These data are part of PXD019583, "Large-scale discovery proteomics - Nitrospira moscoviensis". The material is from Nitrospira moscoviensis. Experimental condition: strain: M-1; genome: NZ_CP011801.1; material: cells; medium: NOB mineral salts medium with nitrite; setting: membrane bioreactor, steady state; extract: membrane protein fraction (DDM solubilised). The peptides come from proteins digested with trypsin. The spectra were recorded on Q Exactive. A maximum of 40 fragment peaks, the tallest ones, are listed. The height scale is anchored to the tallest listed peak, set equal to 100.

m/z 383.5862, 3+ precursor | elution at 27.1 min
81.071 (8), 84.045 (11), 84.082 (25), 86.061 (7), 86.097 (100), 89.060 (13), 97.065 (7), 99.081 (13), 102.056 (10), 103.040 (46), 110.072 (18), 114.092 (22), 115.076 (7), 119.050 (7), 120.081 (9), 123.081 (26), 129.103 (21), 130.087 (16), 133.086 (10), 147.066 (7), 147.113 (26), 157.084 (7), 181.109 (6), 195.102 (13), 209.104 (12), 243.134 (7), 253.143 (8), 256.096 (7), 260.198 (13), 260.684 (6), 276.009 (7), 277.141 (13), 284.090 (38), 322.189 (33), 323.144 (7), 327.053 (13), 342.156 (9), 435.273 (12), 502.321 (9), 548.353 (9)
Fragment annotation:
- y1 +K, 147.113
- y2 +I, 260.198
- y4 +EL, 502.321
- b3 +LAH, 322.189
- b4 +L, 435.273
- b5 +L, 548.353
- y1-H2O, 129.103
- y1-NH3, 130.087
- immonium E-H2O, 84.045
- immonium K-NH3, 84.082
- immonium L/I, 86.097
- immonium E, 102.056
- immonium H, 110.072
First choice: LAHLLVELIK
Conf.: 0.99
Modifications: none
Molecular formula: C55H97N13O13
Precursor error: +3.4 ppm
Intensity explained: 47%
Bonds covered: 6 of 9
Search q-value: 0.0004
Residues the ladder does not order: L1-H3, E7-L8